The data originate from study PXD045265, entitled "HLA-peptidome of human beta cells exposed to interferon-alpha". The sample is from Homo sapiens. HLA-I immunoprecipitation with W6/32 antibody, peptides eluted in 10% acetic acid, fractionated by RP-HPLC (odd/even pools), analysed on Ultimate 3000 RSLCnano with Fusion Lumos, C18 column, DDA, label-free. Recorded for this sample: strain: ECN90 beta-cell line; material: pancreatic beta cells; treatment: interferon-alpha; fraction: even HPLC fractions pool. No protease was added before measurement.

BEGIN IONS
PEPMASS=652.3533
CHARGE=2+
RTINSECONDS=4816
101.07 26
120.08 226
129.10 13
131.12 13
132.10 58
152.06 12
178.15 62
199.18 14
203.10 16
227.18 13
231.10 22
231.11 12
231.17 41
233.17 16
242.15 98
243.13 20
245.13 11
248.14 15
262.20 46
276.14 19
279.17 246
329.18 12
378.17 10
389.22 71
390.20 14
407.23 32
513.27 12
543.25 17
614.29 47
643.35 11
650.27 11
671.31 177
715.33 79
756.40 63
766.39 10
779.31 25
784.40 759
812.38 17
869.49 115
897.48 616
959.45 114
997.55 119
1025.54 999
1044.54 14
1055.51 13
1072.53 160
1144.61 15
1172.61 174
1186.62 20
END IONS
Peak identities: b9 at 1025.54, b7 at 784.40, b8 at 897.48, y2 at 279.17, imm(F) at 120.08, b6 at 671.31, b10 at 1172.61, a9 at 997.55, a8 at 869.49, internal LQ at 242.15, y3-H2O at 389.22, a7 at 756.40, y1 at 132.10, b5 at 614.29, y3 at 407.23, imm(Q) at 101.07, internal QF at 276.14, b4 at 543.25, internal QF-CO at 248.14, a10 at 1144.61, y3-NH3 at 390.20, internal LL-CO at 199.18, internal LL at 227.18, b9 2+ at 513.27, parent-H2O 2+ at 643.35, b7-H2O at 766.39
Best hit: REQEAGLLQFL
Reliability: very high
Modifications: none
Calculated monoisotopic mass: 1302.6932 Da
Protein match: Hsp70-binding protein 1 (HSPBP1, Q9NZL4)
Position in protein: 217-227
Neutral mass: 1302.692 Da
Order taken from the database: R1-E4